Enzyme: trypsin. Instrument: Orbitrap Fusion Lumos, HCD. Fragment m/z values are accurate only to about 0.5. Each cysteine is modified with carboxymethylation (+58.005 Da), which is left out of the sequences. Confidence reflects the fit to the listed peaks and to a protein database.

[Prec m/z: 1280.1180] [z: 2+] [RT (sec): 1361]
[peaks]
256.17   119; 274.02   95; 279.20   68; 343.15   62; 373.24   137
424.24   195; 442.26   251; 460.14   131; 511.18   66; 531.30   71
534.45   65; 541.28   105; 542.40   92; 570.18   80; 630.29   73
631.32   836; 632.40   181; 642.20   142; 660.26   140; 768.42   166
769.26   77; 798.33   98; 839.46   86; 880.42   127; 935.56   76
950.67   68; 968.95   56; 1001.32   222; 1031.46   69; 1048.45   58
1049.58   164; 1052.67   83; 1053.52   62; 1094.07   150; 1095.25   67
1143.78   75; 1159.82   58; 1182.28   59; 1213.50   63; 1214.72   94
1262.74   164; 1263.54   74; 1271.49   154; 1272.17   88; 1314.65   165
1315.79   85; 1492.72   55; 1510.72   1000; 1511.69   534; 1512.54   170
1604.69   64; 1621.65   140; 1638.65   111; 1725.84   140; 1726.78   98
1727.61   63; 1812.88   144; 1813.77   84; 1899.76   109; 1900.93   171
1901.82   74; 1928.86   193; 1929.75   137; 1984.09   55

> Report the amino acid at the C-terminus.
It is lysine (K).

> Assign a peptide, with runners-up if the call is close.
SSVVSVTSSSQPVTCNVAHPATNTK (confidence 99%)

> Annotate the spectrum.
256.17 b3-H2O+, 274.02 b3+, 373.24 b4+, 442.26 b5-H2O+, 460.14 b5+, 531.30 a6+, 534.45 y5+, 541.28 b6-H2O+, 631.32 y6+, 642.20 b7-H2O+, 660.26 b7+, 768.42 y7+, 769.26 y7+ M+1, 839.46 y8+, 950.67 y18++, 1001.32 y19++, 1031.46 b11-H2O+, 1049.58 b11+, 1052.67 y10+, 1053.52 y10+ M+1, 1094.07 y21++, 1143.78 y22++, 1213.50 y11+, 1314.65 y12+, 1315.79 y12+ M+1, 1492.72 y14-H2O+, 1510.72 y14+, 1511.69 y14+ M+1, 1604.69 b16-NH3+, 1621.65 b16+, 1638.65 y15+, 1725.84 y16+, 1726.78 y16+ M+1, 1812.88 y17+, 1813.77 y17+ M+1, 1899.76 y18+, 1900.93 a19+, 1928.86 b19+, 1929.75 b19+ M+1

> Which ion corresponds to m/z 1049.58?
m/z 1049.58 represents b11+, namely the first 11 residues (SSVVSVTSSSQ), charge 1+.

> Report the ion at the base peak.
m/z 1510.72 is assigned as y14+, that is, the last 14 residues (PVTCNVAHPATNTK), charge 1+.